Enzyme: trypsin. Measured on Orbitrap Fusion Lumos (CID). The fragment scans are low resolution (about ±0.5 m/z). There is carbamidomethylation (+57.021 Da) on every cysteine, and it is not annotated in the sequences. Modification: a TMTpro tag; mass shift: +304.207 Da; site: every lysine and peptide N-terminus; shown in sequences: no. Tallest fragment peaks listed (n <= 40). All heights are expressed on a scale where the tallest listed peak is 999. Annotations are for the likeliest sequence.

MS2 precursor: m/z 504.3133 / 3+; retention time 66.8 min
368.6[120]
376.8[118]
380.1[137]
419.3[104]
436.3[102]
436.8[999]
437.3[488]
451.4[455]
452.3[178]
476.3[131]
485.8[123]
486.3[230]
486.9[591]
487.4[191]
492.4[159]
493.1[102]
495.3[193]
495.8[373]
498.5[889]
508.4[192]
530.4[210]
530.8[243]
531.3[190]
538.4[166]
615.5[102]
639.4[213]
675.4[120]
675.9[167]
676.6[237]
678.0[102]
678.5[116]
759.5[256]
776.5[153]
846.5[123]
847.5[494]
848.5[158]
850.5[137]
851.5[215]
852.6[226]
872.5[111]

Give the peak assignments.
y1 +K 451.4 | y2 +G 508.4 | y3 +M 639.4 | y4 2+ +I 376.8 | y5 +V 851.5 | b4 759.5 | b5 +I 872.5 | b5 2+ 436.8 | b7 2+ +MG 530.8 | b2-NH3 530.4 | parent-H2O 3+ 498.5 | y1 iso1 452.3

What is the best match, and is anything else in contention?
QNLVIMGK (0.99)

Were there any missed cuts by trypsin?
There are none.

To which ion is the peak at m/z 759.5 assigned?
m/z 759.5 represents b4, namely the first 4 residues (QNLV), charge 1+.

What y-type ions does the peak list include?
y1, y2, y3, y4 and y5.

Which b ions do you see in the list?
b4, b5 and b7.